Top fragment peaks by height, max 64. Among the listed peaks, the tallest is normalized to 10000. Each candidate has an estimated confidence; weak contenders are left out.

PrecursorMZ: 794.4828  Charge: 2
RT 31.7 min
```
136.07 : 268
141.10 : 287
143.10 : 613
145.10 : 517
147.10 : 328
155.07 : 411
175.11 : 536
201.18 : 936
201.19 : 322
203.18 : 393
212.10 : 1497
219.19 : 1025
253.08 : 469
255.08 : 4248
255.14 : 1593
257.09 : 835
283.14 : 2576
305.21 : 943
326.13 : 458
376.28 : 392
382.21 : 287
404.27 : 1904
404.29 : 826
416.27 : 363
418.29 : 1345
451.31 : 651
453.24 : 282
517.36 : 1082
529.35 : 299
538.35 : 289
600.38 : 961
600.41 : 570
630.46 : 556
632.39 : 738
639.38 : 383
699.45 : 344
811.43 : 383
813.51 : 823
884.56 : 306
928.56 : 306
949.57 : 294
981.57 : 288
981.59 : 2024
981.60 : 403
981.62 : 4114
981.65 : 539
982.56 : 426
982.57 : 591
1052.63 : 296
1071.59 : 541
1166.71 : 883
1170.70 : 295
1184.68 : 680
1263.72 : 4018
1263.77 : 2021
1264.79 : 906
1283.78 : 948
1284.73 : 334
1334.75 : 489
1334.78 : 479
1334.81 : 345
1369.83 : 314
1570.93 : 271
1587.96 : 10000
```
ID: [iTRAQ8plex]-VIIFGDMGK[iTRAQ8plex]
Confidence: fairly high
PTMs: an iTRAQ 8-plex tag on the N-terminus and an iTRAQ 8-plex tag on K9
Elemental formula: C59[13C]14H122N16[15N]2O18S
Calculated monoisotopic mass: 1586.9316 Da
Share of listed intensity explained: 11%
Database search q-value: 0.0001
Residues whose order the peaks leave open: G5-D6, M7-G8
Ions assigned: b1 (404.27); b2 (517.36); y8 (1184.68); y1 (451.31); b3 (630.46); y7 (1071.59); a1 (376.28); y3 (639.38); y5 (811.43); b6 (949.57)

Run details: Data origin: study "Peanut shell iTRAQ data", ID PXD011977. The sample was sourced from Arachis hypogaea. Sample details: run type: fraction series; material: shell; extract: high-pH reversed-phase peptide fraction; itraq channels: mixed treatment conditions. Protease for the digest: trypsin. The instrument used was TripleTOF 5600.